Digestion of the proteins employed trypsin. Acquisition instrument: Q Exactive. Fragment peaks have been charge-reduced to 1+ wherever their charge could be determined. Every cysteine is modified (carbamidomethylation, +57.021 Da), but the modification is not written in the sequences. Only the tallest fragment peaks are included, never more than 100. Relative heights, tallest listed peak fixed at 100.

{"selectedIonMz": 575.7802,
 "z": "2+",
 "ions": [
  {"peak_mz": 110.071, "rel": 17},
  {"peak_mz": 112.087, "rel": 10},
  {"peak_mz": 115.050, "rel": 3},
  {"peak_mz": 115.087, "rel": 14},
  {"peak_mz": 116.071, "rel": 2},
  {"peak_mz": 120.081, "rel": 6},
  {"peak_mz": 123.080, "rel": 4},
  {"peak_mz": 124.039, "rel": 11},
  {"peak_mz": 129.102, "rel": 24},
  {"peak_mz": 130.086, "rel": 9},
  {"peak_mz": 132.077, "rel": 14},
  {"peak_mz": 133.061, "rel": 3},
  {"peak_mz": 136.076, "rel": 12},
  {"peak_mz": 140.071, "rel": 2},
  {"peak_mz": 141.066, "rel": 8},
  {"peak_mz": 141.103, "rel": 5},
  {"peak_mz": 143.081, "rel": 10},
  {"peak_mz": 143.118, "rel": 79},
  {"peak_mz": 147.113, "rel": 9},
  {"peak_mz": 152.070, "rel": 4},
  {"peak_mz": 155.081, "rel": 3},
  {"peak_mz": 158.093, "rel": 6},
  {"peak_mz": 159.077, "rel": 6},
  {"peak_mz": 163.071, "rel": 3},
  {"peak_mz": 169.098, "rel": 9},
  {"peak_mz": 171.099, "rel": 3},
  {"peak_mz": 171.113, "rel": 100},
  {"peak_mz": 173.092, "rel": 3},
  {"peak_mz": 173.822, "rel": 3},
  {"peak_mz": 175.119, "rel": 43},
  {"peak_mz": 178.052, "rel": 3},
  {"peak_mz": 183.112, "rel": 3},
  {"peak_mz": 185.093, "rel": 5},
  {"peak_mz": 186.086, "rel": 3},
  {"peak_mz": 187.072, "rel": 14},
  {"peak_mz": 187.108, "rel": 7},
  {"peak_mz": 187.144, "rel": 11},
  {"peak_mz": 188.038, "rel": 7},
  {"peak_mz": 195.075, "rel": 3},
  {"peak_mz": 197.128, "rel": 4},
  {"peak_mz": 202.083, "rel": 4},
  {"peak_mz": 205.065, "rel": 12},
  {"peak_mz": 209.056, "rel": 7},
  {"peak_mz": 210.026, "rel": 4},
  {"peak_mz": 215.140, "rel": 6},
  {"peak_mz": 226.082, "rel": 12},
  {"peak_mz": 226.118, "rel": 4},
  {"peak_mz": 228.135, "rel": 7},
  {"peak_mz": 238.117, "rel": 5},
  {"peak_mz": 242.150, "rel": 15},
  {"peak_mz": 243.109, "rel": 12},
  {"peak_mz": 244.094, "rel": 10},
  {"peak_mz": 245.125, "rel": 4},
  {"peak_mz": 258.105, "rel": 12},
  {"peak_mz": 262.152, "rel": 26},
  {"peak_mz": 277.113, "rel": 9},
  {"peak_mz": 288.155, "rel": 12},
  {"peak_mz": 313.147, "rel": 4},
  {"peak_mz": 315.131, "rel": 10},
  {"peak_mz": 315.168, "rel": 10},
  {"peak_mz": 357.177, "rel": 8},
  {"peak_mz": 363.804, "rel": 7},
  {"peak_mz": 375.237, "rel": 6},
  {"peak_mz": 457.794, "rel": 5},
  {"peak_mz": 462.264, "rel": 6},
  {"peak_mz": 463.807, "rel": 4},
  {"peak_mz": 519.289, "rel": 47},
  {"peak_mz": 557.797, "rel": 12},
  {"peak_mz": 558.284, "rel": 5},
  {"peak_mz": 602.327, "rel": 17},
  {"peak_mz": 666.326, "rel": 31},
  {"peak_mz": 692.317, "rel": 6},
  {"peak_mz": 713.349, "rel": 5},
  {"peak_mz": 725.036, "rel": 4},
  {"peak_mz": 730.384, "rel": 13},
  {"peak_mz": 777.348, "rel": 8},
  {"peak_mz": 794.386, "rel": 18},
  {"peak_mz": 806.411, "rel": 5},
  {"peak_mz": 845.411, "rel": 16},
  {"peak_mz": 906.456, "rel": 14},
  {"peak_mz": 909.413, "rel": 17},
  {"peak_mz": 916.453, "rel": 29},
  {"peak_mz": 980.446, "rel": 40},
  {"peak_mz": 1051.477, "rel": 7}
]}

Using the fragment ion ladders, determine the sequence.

At charge 2+, a precursor m/z of 575.7802 gives a neutral mass of 1149.546 Da.

From the C-terminus, the y series, with water plus one proton (19.018) as its origin:
y1 175.119: +156.101 = R
y2 262.152: +87.033 = S
y3 375.237: +113.085 = L/I
y4 462.264: +87.027 = S
y5 519.289: +57.025 = G
y6 666.326: +147.037 = M(+15.99)
y7 794.386: +128.060 = Q
y8 909.413: +115.027 = D
y9 980.446: +71.033 = A
y10 1051.477: +71.031 = A
What remains between the final y ion and the whole peptide (MH+)? 99.08 = V

b series | from N-terminus | start H+ (1.007):
b2 171.113: +170.106 = tentatively A + V, or G + L/I, order unknown
b3 242.150: +71.037 = A
b4 357.177: +115.027 = D

The peptide assignment is VAADQM(ox)GSLSR, for which the calculated mass is 1149.545 Da. The mass differences alone cannot distinguish L from I.

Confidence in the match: very strong
Labelled peaks:
y1+ 175.12
y2+ 262.15
y3+ 375.24
y4+ 462.26
y5+ 519.29
y6+ 666.33
y7+ 794.39
y8+ 909.41
y9+ 980.45
y10+ 1051.48
b2+ 171.11
b3+ 242.15
b4+ 357.18
y1-NH3+ 158.09
y2-NH3+ 245.13
y6-CH4SO+ 602.33
y7-CH4SO+ 730.38
y8-CH4SO+ 845.41
y9-CH4SO+ 916.45
a2+ 143.12
internal AA-CO 115.09
internal AA 143.08
internal AD-CO 159.08
internal AD 187.07
internal M(ox)G 205.07
internal DQ 244.09
internal SLS 288.16
internal ADQ 315.13
imm. R-NH3 112.09